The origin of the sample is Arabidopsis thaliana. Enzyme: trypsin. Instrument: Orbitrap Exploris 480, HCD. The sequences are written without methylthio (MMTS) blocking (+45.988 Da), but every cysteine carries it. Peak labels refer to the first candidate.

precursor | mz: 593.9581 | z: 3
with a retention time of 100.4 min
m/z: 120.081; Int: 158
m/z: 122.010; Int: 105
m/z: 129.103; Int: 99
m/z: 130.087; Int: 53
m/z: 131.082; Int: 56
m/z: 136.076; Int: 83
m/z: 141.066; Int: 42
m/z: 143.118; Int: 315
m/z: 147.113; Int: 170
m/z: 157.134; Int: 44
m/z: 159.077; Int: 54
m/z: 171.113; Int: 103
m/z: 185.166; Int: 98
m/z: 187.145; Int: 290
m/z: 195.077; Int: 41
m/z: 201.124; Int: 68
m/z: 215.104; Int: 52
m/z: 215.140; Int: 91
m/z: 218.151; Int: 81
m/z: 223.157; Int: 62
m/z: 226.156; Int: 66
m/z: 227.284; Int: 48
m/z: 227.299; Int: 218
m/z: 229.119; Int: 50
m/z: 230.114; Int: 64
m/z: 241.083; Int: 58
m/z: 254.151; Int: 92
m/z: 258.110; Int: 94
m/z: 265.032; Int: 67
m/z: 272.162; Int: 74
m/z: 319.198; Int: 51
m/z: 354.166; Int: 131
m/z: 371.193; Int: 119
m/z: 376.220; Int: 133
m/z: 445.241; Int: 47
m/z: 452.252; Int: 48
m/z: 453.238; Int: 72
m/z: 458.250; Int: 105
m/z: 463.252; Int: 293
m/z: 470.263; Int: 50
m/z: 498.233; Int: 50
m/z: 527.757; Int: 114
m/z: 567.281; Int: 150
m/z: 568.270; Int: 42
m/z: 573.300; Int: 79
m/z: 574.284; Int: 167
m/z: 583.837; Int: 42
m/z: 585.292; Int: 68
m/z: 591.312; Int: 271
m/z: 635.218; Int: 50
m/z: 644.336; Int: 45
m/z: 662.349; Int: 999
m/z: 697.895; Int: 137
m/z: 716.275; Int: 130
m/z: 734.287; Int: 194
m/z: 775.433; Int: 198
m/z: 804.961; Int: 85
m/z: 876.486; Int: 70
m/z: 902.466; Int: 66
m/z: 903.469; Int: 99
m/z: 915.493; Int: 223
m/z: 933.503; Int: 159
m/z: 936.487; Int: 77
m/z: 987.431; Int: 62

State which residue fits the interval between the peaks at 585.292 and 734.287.
Peak-to-peak difference 148.995; matches cysteine (C) with methylthio (MMTS) blocking, residue mass 148.997.

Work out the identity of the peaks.
147.113 = y1 +K | 218.151 = y2 +A | 319.198 = y3 +T | 376.220 = y4 +G | 463.252 = y5 +S | 591.312 = y6 +Q | 662.349 = y7 +A | 775.433 = y8 +I | 876.486 = y9 +T | 933.503 = y10 +G | 258.110 = b2 +QE | 371.193 = b3 +L | 470.263 = b4 +V | 585.292 = b5 +D | 734.287 = b6 +C | 129.103 = y1-H2O | 130.087 = y1-NH3 | 201.124 = y2-NH3 | 445.241 = y5-H2O | 573.300 = y6-H2O | 574.284 = y6-NH3 | 644.336 = y7-H2O | 915.493 = y10-H2O | 458.250 = y10-H2O++ | 241.083 = b2-NH3 | 354.166 = b3-NH3 | 452.252 = b4-H2O | 453.238 = b4-NH3 | 567.281 = b5-H2O | 716.275 = b6-H2O | 987.431 = b9-H2O | 230.114 = a2 | 131.082 = internal GT-CO | 141.066 = internal GT-H2O | 143.118 = internal LG-CO | 159.077 = internal GT | 171.113 = internal LG | 187.145 = internal TI-CO | 215.104 = internal VD | 215.140 = internal TI | 254.151 = internal LGT-H2O | 265.032 = internal DC | 272.162 = internal LGT

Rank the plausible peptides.
QELVDCLGTIAQSGTAK
ID confidence: almost certain
Lower-ranked matches: none found

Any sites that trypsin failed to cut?
Count: 0.

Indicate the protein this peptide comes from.
Heat shock protein 90-6, mitochondrial (HSP90-6, F4JFN3), residues 178 to 194 (not unique: other genes encoding it, 4).

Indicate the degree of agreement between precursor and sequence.
The expected m/z is 593.9587, making the error -1.0 ppm.

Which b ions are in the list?
b2, b3, b4, b5 and b6.